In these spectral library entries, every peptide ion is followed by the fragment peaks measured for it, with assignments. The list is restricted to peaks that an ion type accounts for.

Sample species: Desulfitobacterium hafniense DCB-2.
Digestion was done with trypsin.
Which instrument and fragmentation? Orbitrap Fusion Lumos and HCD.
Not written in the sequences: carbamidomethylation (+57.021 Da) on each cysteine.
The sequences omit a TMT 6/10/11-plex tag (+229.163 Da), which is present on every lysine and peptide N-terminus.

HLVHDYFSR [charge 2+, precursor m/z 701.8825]
- mz 110.072 intensity 297 (immonium H)
- mz 120.082 intensity 73 (immonium F)
- mz 136.077 intensity 63 (immonium Y)
- mz 158.094 intensity 62 (y1-NH3+)
- mz 175.121 intensity 245 (y1+)
- mz 230.172 intensity 909 (cleaved tag)
- mz 237.136 intensity 115 (VH internal)
- mz 245.126 intensity 167 (y2-NH3+)
- mz 253.095 intensity 302 (HD internal)
- mz 262.153 intensity 122 (y2+)
- mz 339.238 intensity 332 (a1+)
- mz 350.222 intensity 114 (LVH internal)
- mz 352.165 intensity 105 (VHD internal)
- mz 367.233 intensity 643 (b1+)
- mz 392.196 intensity 80 (y3-NH3+)
- mz 416.161 intensity 78 (HDY internal)
- mz 416.242 intensity 519 (b5++)
- mz 452.322 intensity 97 (a2+)
- mz 465.250 intensity 122 (LVHD internal)
- mz 480.318 intensity 519 (b2+)
- mz 497.773 intensity 122 (b6++)
- mz 572.288 intensity 1000 (y4+)
- mz 579.387 intensity 487 (b3+)
- mz 670.288 intensity 81 (y5-NH3+)
- mz 687.315 intensity 126 (y5+)
- mz 807.348 intensity 157 (y6-NH3+)
- mz 824.377 intensity 193 (y6+)
- mz 831.477 intensity 194 (b5+)
- mz 923.445 intensity 269 (y7+)
- mz 1036.531 intensity 368 (y8+)
ID confidence: 99%

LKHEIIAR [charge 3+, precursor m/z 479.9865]
- mz 110.072 intensity 185 (immonium H)
- mz 112.088 intensity 68 (immonium R-NH3)
- mz 158.094 intensity 181 (y1-NH3+)
- mz 175.121 intensity 650 (y1+)
- mz 229.132 intensity 119 (y2-NH3+)
- mz 230.173 intensity 1000 (cleaved tag)
- mz 246.159 intensity 84 (y2+)
- mz 315.263 intensity 129 (a1+)
- mz 343.258 intensity 209 (b1+)
- mz 350.764 intensity 124 (b2++)
- mz 359.244 intensity 77 (y3+)
- mz 419.294 intensity 234 (b3++)
- mz 472.329 intensity 261 (y4+)
- mz 483.816 intensity 796 (b4++)
- mz 540.359 intensity 251 (b5++)
- mz 548.351 intensity 120 (y7++)
- mz 596.902 intensity 88 (b6++)
- mz 601.372 intensity 161 (y5+)
- mz 738.432 intensity 209 (y6+)
ID confidence: 99%

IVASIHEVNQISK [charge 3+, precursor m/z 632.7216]
- mz 110.072 intensity 972 (immonium H)
- mz 183.115 intensity 28 (SI-H2O internal)
- mz 201.126 intensity 33 (SI internal)
- mz 230.173 intensity 345 (cleaved tag)
- mz 239.117 intensity 61 (HE-CO internal)
- mz 243.112 intensity 76 (NQ internal)
- mz 249.101 intensity 65 (HE-H2O internal)
- mz 267.112 intensity 156 (HE internal)
- mz 315.263 intensity 74 (a1+)
- mz 342.181 intensity 38 (VNQ internal)
- mz 343.259 intensity 157 (b1+)
- mz 348.171 intensity 43 (HEV-H2O internal)
- mz 366.182 intensity 30 (HEV internal)
- mz 376.280 intensity 219 (y1+)
- mz 425.776 intensity 674 (b6++)
- mz 442.328 intensity 146 (b2+)
- mz 463.314 intensity 866 (y2+)
- mz 480.226 intensity 24 (HEVN internal)
- mz 490.298 intensity 731 (b7++)
- mz 513.367 intensity 259 (b3+)
- mz 539.833 intensity 117 (b8++)
- mz 572.404 intensity 60 (a4+)
- mz 576.399 intensity 406 (y3+)
- mz 582.389 intensity 232 (b4-H2O+)
- mz 596.856 intensity 116 (b9++)
- mz 597.356 intensity 131 (b9++ 13C)
- mz 600.399 intensity 952 (b4+)
- mz 627.053 intensity 31 (precursor-NH3+++)
- mz 627.382 intensity 48 (precursor-NH3+++ 13C)
- mz 652.376 intensity 31 (b10-NH3++)
- mz 660.886 intensity 59 (b10++)
- mz 661.387 intensity 74 (b10++ 13C)
- mz 685.490 intensity 193 (a5+)
- mz 686.448 intensity 27 (y4-H2O+)
- mz 687.433 intensity 102 (y4-NH3+)
- mz 695.474 intensity 419 (b5-H2O+)
- mz 704.459 intensity 174 (y4+)
- mz 713.485 intensity 1000 (b5+)
- mz 801.477 intensity 69 (y5-NH3+)
- mz 818.504 intensity 356 (y5+)
- mz 822.550 intensity 26 (a6+)
- mz 850.546 intensity 68 (b6+)
- mz 900.547 intensity 43 (y6-NH3+)
- mz 917.573 intensity 175 (y6+)
- mz 979.590 intensity 42 (b7+)
- mz 1029.595 intensity 33 (y7-NH3+)
- mz 1046.617 intensity 76 (y7+)
ID confidence: 99%

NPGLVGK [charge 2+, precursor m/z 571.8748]
- mz 155.083 intensity 93 (PG internal)
- mz 230.173 intensity 1000 (cleaved tag)
- mz 268.169 intensity 117 (PGL internal)
- mz 316.222 intensity 308 (a1+)
- mz 344.217 intensity 641 (b1+)
- mz 367.238 intensity 35 (PGLV internal)
- mz 376.280 intensity 157 (y1+)
- mz 433.303 intensity 428 (y2+)
- mz 441.272 intensity 39 (b2+)
- mz 498.294 intensity 152 (b3+)
- mz 532.372 intensity 276 (y3+)
- mz 563.362 intensity 96 (precursor-NH3++)
- mz 583.384 intensity 103 (a4+)
- mz 611.379 intensity 209 (b4+)
- mz 645.458 intensity 111 (y4+)
- mz 682.453 intensity 31 (a5+)
- mz 702.479 intensity 144 (y5+)
- mz 710.448 intensity 113 (b5+)
- mz 767.470 intensity 31 (b6+)
- mz 799.533 intensity 834 (y6+)
ID confidence: 99%

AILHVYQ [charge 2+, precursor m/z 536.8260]
- mz 110.072 intensity 402 (immonium H)
- mz 136.077 intensity 89 (immonium Y)
- mz 147.078 intensity 141 (y1+)
- mz 209.141 intensity 17 (HV-CO internal)
- mz 230.172 intensity 37 (cleaved tag)
- mz 237.137 intensity 13 (HV internal)
- mz 273.215 intensity 26 (a1+)
- mz 293.116 intensity 24 (y2-NH3+)
- mz 301.210 intensity 103 (b1+)
- mz 310.142 intensity 92 (y2+)
- mz 332.724 intensity 335 (b4++)
- mz 382.259 intensity 29 (b5++)
- mz 386.300 intensity 48 (a2+)
- mz 414.295 intensity 320 (b2+)
- mz 499.385 intensity 58 (a3+)
- mz 527.380 intensity 1000 (b3+)
- mz 636.445 intensity 94 (a4+)
- mz 664.440 intensity 232 (b4+)
- mz 735.515 intensity 10 (a5+)
- mz 763.510 intensity 22 (b5+)
ID confidence: 99%